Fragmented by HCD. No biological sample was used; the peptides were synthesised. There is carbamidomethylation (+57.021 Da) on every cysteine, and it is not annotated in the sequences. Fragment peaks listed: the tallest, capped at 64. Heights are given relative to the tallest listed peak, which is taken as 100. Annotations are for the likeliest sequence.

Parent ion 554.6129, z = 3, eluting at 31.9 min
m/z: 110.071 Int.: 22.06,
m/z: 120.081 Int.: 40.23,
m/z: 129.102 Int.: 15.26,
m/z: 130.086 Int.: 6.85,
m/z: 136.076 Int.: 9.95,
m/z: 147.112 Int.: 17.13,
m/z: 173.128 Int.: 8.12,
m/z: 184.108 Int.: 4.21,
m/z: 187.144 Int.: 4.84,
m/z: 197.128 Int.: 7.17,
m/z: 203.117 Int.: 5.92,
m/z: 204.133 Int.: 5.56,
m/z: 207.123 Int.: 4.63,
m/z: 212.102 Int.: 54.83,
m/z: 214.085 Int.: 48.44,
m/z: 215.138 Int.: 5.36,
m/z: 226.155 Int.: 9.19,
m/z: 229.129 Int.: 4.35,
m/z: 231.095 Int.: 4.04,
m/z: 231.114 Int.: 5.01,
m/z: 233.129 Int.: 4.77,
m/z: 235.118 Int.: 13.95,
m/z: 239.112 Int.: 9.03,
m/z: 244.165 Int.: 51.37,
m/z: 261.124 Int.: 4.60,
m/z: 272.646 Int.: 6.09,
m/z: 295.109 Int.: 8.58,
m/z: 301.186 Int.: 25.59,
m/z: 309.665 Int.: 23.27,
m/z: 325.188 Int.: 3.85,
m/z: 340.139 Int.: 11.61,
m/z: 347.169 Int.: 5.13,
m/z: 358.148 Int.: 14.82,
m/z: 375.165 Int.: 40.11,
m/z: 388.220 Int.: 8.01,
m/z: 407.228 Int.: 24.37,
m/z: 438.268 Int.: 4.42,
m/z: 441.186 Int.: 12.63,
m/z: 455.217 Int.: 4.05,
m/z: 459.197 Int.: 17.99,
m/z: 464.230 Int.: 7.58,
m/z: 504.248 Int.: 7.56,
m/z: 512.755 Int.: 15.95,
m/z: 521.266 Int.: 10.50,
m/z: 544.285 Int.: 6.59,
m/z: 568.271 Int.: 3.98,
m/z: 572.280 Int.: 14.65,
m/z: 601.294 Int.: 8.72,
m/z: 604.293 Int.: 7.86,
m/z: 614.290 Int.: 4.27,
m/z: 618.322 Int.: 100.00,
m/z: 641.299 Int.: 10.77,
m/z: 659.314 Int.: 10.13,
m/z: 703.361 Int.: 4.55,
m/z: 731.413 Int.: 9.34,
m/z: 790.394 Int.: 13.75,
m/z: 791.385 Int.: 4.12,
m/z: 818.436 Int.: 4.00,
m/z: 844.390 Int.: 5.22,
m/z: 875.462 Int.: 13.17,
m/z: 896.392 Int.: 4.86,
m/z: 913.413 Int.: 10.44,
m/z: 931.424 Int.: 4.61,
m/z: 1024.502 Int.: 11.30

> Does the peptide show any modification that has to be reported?
No reportable modification.

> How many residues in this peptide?
A total of 15 residues.

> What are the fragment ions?
y5: 618.32
internal-PN: 212.10
y2: 244.17
internal-PNY: 375.17
y3: 407.23
y5^2: 309.67
immonium H: 110.07
b4: 459.20
y1: 147.11
y1-H2O: 129.10
b3: 358.15
b5: 572.28
y8: 875.46
b4-H2O: 441.19
b3-H2O: 340.14
b6-H2O: 641.30
y4: 521.27
b9-H2O: 913.41
b6: 659.31
immonium Y: 136.08
y6: 731.41
y2-H2O: 226.16
internal-HT: 239.11
y5-NH3: 601.29
y4-NH3: 504.25
internal-TL-H2O: 197.13
y1-NH3: 130.09
a5: 544.29
internal-TL: 215.14
b8: 844.39
internal-TL-CO: 187.14
internal-YP-CO: 233.13
b9: 931.42
internal-YP: 261.12
internal-PN-CO: 184.11
y7: 818.44
internal-LPN: 325.19

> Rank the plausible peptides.
#1 GYHTLSQGSLPNYPK (prob. 0.99)

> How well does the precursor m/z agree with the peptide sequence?
The computed m/z is 554.6142; the error is therefore -2.4 ppm.

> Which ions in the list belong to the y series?
y1, y2, y3, y4, y5, y6, y7 and y8.